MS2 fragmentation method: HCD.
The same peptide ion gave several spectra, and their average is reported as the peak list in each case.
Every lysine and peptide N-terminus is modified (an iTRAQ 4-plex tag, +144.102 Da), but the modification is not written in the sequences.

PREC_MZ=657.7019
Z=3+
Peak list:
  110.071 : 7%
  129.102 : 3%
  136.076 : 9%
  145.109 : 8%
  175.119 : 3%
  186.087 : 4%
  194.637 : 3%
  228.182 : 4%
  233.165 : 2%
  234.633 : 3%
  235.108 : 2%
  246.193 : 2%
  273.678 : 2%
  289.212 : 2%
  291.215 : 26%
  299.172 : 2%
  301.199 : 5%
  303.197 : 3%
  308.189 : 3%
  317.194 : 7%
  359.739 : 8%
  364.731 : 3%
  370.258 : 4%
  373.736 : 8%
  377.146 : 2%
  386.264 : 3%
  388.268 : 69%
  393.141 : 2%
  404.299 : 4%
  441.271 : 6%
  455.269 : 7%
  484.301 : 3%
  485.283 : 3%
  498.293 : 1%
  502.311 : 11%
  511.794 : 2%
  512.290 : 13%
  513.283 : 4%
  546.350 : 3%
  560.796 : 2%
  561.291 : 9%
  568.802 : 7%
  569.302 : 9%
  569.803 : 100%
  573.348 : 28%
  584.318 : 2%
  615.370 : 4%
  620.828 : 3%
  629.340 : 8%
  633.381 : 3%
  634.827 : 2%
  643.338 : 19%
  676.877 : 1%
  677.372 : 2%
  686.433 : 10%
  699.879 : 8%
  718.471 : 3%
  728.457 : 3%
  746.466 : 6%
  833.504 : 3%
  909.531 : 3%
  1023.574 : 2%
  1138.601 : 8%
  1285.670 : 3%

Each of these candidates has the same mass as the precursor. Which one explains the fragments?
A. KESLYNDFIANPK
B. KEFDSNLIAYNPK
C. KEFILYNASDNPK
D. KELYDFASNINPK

A = KESLYNDFIANPK.

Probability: 99%
Peak identities:
136.076	immonium Y
145.109	intact tag
186.087	internal-AN
194.637	y2^2+
273.678	b2^2+
291.215	y1
299.172	internal-IAN
308.189	b3-H2O^2+
317.194	b3^2+
364.731	b4-H2O^2+
370.258	y2-H2O
373.736	b4^2+
377.146	internal-NDF
388.268	y2
393.141	internal-YND
455.269	b5^2+
484.301	y3-H2O
485.283	y3-NH3
502.311	y3
512.290	b6^2+
546.350	b2
560.796	b7-H2O^2+
561.291	b7-NH3^2+
569.803	b7^2+
573.348	y4
615.370	b3-H2O
633.381	b3
634.827	b8-NH3^2+
643.338	b8^2+
686.433	y5
699.879	b9^2+
718.471	a4
728.457	b4-H2O
746.466	b4
833.504	y6
909.531	b5
1023.574	b6
1138.601	b7
1285.670	b8